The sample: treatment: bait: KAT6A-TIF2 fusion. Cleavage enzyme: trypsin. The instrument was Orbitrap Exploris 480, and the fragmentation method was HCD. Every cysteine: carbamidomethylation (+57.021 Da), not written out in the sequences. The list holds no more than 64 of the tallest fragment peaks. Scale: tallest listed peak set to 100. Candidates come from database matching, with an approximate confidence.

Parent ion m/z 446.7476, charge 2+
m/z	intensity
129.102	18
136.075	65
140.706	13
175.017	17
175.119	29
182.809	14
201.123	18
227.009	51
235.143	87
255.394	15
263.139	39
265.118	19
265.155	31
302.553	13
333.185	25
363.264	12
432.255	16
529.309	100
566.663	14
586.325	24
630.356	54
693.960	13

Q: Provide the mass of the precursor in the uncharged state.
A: 891.481 Da, from (m/z − 1.00728) × 2.

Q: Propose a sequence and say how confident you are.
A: VYTPVASR
Estimated confidence: 99%

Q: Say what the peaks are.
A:
y1 175.119
y3 333.185
y4 432.255
y5 529.309
y5^2+ 265.155
y6 630.356
b2 263.139
a2 235.143
internal-YT 265.118
immonium Y 136.075

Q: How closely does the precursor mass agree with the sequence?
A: The computed m/z is 446.7480; the error is therefore -0.9 ppm.